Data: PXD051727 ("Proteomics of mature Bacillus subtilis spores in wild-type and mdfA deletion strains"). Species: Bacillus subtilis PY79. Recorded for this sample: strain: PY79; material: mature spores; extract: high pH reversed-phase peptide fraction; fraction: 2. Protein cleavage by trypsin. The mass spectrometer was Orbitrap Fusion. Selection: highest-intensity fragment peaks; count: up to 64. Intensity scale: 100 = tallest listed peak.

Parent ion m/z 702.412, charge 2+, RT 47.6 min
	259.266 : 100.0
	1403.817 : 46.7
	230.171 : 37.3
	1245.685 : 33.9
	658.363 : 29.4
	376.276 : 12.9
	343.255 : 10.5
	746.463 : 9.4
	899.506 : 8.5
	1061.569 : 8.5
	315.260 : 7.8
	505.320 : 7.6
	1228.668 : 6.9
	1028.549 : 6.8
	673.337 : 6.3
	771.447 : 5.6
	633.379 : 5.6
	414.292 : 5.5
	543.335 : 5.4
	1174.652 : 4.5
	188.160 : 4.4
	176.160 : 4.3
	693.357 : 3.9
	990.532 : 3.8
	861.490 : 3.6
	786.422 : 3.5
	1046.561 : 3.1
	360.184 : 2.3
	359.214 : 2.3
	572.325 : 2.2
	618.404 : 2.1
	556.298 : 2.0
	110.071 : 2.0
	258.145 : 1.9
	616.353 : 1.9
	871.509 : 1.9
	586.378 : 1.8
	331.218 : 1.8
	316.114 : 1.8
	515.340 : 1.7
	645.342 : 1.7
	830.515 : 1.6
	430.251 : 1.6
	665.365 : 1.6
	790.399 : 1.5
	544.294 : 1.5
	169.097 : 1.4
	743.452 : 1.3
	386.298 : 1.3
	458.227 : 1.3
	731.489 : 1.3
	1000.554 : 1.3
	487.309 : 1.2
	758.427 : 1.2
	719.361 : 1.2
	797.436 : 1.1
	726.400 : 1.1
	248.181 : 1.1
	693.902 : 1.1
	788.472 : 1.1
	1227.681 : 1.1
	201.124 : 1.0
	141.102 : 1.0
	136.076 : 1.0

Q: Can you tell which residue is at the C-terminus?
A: Residue: lysine (K).

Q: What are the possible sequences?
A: (tmt)-LAEDIQEK(tmt)
Match probability: 0.99
Could also be: nothing close

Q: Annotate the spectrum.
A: 376.276 = y1, 505.320 = y2, 633.379 = y3, 746.463 = y4, 861.490 = y5, 990.532 = y6, 1061.569 = y7, 343.255 = b1, 414.292 = b2, 543.335 = b3, 658.363 = b4, 771.447 = b5, 899.506 = b6, 1028.549 = b7, 487.309 = y2-H2O, 616.353 = y3-NH3, 315.260 = a1, 386.298 = a2, 515.340 = a3, 743.452 = a5, 871.509 = a6, 1000.554 = a7, 693.902 = p-NH3++, 1403.817 = p, 316.114 = int(AED), 230.171 = cleaved tag

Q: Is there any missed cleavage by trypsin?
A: None present.

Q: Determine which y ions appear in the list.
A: y1, y2, y3, y4, y5, y6 and y7.

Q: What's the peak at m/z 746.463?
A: m/z 746.463 corresponds to y4, i.e. the last 4 residues (IQEK), charge 1+.

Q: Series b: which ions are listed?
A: b1, b2, b3, b4, b5, b6 and b7.